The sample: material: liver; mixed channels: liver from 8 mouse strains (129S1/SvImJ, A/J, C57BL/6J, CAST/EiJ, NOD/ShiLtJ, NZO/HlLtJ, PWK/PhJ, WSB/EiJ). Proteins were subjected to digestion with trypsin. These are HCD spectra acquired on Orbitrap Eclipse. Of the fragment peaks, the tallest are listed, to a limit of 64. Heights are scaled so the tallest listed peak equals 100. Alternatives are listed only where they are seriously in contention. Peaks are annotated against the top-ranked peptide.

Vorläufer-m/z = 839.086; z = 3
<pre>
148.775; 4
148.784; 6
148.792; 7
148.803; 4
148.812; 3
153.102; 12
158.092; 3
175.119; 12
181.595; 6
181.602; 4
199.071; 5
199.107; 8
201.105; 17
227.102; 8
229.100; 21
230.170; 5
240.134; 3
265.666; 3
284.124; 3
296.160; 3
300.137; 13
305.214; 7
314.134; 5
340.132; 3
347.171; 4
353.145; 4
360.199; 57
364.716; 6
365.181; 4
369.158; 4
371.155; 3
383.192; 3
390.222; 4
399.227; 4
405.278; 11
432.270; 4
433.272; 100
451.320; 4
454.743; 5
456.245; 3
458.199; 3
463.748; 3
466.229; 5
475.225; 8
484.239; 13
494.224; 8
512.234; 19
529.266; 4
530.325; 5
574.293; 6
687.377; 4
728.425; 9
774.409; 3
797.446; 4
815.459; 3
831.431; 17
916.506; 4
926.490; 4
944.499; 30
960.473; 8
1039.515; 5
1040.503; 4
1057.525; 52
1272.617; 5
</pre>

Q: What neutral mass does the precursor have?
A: It is 2514.236 Da, since (m/z − 1.00728) × 3 gives that value.

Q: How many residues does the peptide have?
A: Length: 21 residues.

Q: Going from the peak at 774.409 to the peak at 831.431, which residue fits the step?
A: The peaks are 57.022 apart, matching glycine (G) with residue mass 57.021.

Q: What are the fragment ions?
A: 175.119 is y1 +R | 360.199 is y3 +GQ | 475.225 is y4 +D | 574.293 is y5 +V | 687.377 is y6 +L | 774.409 is y7 +S | 831.431 is y8 +G | 960.473 is y9 +E | 1057.525 is y10 +P | 529.266 is y10++ | 1272.617 is y12 +SQ | 433.272 is b1 +[TMTpro]-Q | 530.325 is b2 +P | 728.425 is b4 +PT | 815.459 is b5 +S | 944.499 is b6 +E | 158.092 is y1-NH3 | 458.199 is y4-NH3 | 1039.515 is y10-H2O | 1040.503 is y10-NH3 | 797.446 is b5-H2O | 926.490 is b6-H2O | 405.278 is a1 | 916.506 is a6 | 199.107 is internal PT | 201.105 is internal PM-CO | 227.102 is internal EP | 229.100 is internal PM | 284.124 is internal PEG | 296.160 is internal PPT | 300.137 is internal PMA | 314.134 is internal SEP | 371.155 is internal PEGS | 383.192 is internal PPTS | 484.239 is internal PEGSL | 512.234 is internal PPTSE | 305.214 is tag ion

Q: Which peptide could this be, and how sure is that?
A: [TMTpro]-QPPTSEPMASQPEGSLVDGQR
Estimated confidence: 0.99

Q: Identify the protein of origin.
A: Spectrin beta chain (Sptbn2, Q68FG2), residues 2097 to 2117.